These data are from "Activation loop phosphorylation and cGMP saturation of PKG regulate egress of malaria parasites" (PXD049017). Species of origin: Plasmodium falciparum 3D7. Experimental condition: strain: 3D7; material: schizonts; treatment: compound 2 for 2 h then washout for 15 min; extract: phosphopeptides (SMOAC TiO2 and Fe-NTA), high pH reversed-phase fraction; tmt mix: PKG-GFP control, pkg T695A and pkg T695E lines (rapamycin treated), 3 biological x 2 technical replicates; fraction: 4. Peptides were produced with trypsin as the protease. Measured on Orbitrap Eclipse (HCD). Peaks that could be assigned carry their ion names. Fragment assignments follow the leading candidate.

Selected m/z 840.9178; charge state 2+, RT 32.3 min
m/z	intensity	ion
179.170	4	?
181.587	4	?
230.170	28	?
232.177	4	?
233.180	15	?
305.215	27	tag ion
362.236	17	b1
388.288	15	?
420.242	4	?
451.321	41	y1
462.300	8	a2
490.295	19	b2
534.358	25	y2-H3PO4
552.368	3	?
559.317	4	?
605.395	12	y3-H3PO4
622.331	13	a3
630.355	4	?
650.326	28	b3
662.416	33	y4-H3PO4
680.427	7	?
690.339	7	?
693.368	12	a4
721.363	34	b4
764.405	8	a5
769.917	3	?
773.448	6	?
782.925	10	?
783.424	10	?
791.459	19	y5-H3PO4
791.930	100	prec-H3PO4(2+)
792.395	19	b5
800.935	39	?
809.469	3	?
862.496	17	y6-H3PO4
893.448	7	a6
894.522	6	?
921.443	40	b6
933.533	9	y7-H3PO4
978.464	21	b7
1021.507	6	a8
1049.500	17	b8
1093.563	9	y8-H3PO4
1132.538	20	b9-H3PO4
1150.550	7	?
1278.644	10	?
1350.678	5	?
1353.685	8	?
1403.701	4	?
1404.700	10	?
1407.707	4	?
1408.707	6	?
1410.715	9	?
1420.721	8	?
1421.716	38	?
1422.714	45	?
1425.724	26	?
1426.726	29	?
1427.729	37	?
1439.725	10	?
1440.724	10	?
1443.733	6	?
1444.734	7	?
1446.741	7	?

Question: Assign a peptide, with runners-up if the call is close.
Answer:
* [TMTpro]-GQC[Carbamidomethyl]AAEGAT[Phospho]K[TMTpro] (0.99)

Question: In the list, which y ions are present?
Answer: y1.

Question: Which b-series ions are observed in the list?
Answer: b1, b2, b3, b4, b5, b6, b7 and b8.

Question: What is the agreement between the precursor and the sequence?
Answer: Computed m/z 840.9172, giving +0.7 ppm error.

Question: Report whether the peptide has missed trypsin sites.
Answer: Missed cleavages: none.